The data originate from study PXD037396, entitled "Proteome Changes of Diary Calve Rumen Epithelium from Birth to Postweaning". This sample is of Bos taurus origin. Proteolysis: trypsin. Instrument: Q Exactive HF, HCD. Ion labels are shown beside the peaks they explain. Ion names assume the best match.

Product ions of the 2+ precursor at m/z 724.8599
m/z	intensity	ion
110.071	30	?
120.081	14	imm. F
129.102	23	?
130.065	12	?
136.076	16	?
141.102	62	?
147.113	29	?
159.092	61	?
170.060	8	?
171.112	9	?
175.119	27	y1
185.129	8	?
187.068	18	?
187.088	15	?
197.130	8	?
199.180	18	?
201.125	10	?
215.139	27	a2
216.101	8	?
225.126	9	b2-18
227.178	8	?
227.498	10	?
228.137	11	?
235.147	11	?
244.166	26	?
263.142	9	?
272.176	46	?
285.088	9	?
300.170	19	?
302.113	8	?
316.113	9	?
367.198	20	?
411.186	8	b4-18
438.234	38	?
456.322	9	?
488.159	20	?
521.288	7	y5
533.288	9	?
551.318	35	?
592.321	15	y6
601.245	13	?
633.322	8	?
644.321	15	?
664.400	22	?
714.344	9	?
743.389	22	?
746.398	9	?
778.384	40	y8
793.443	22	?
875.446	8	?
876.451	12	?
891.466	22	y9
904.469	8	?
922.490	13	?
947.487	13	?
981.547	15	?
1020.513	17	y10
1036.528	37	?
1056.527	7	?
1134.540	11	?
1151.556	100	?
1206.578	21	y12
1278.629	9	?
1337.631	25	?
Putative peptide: ELGEELGEAAGAFR 90%
Mods: none
Chemical formula: C62H97N17O23
Calculated mass: 1447.6943 Da
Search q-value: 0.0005
Protein: U8 snoRNA-decapping enzyme (NUDT16, A1A4Q9)
Position in protein: 76-89
Protein's organism: Bos taurus
Precursor neutral mass: 1447.705 Da
Order not fixed by the main ion series: E1-L2, G3-E4, G7-E8, A10-F13